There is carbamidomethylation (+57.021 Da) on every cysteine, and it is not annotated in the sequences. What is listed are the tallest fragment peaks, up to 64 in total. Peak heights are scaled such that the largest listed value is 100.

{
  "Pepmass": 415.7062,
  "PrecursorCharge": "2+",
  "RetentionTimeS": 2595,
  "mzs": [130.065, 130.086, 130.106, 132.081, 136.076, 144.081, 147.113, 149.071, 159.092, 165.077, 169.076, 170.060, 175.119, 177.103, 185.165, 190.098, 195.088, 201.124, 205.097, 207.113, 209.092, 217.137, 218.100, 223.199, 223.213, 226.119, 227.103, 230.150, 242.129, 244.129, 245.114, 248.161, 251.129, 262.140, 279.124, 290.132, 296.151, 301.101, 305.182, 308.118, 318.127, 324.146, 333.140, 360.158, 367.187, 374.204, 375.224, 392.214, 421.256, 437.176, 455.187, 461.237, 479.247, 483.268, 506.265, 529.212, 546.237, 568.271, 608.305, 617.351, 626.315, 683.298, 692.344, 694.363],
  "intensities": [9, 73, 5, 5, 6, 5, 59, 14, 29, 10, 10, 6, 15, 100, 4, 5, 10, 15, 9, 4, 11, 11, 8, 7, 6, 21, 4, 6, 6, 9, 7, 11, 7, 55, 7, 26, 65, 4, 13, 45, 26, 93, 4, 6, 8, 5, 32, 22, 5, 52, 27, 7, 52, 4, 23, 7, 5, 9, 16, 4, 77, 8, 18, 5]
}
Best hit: GFFSSGTK [0.99]
Modifications: none
Molecular formula: C38H55N9O12
Precursor error: +1.0 ppm
Explained intensity: 37%
Cleavages seen: 6 of 7
Assignments:
  177.103 a2
  626.315 y6
  130.086 y1-NH3
  147.113 y1
  479.247 y5
  392.214 y4
  608.305 y6-H2O
  305.182 y3
  248.161 y2
  205.097 b2
  461.237 y5-H2O
  230.150 y2-H2O
  374.204 y4-H2O
  333.140 int(SSGT)

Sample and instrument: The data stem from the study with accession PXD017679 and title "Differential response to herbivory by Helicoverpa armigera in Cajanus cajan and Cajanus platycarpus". Species: Cajanus cajan. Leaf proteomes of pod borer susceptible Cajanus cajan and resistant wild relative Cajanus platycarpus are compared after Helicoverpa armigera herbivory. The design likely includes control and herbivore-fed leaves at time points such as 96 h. Sample details: material: leaf. Enzyme used for proteolysis: trypsin. Mass spectrometer used: Q Exactive HF.